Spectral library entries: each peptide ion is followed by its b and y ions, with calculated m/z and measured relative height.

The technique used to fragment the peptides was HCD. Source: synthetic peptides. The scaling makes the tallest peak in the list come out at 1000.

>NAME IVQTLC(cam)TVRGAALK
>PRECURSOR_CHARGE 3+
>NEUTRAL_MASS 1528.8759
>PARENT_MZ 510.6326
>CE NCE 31
|m/z|intensidad|asignación|
|---|---|---|
|659.369|1000|y12^2|
|595.340|640|y11^2|
|708.903|310|y13^2|
|147.113|240|y1|
|213.160|240|b2|
|544.816|200|y10^2|
|488.274|180|y9^2|
|975.540|170|y9|
|1088.625|100|y10|
|260.197|90|y2|
|815.510|80|y8|
|1189.672|70|y11|
|408.259|60|y8^2|
|331.234|40|y3|
|341.218|30|b3|
|459.293|30|y5|
|615.394|30|y6|
|600.332|20|b11^2|

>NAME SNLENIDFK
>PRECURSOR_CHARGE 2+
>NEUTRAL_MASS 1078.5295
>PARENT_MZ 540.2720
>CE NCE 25
|m/z|intensidad|asignación|
|---|---|---|
|202.082|1000|b2|
|878.462|700|y7|
|765.378|670|y6|
|636.335|630|y5|
|294.181|320|y2|
|409.208|270|y3|
|315.166|190|b3|
|439.735|120|y7^2|
|522.292|120|y4|
|147.113|110|y1|
|444.209|50|b4|
|496.756|50|y8^2|
|671.336|30|b6|
|558.252|20|b5|
|786.363|20|b7|
|992.505|10|y8|

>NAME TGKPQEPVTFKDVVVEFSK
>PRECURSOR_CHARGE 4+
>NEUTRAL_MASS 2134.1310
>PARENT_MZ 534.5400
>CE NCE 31
|m/z|intensidad|asignación|
|---|---|---|
|747.914|1000|y13^2|
|609.324|990|y5|
|649.853|930|y11^2|
|641.325|750|b6|
|510.256|610|y4|
|708.393|530|y6|
|369.693|490|b7^2|
|381.213|480|y3|
|616.996|450|y16^3|
|922.488|440|y8|
|512.283|430|b5|
|498.945|400|y13^3|
|234.145|360|y2|
|714.380|340|b13^2|
|525.795|330|y9^2|
|699.387|310|y12^2|
|321.166|270|b6^2|
|924.991|270|y16^2|
|678.702|260|y18^3|
|664.846|250|b12^2|
|147.113|220|y1|
|807.461|190|y7|
|599.329|180|y10^2|
|1050.583|160|y9|
|159.076|150|b2|
|405.224|140|b11^3|
|287.171|130|b3|
|305.166|130|y5^2|
|763.914|130|b14^2|
|659.695|120|y17^3|
|837.446|100|b8|
|256.645|70|b5^2|
|419.227|70|b8^2|
|1298.699|70|y11|
|938.494|60|b9|
|1197.651|60|y10|
|443.566|50|b12^3|
|812.435|50|y14^2|
|738.378|40|b7|
|813.448|40|b15^2|
|1085.563|40|b10|
|354.700|30|y6^2|
|384.224|30|b4|
|469.751|30|b9^2|
|607.332|30|b11^2|
|466.594|20|y12^3|
|876.464|20|y15^2|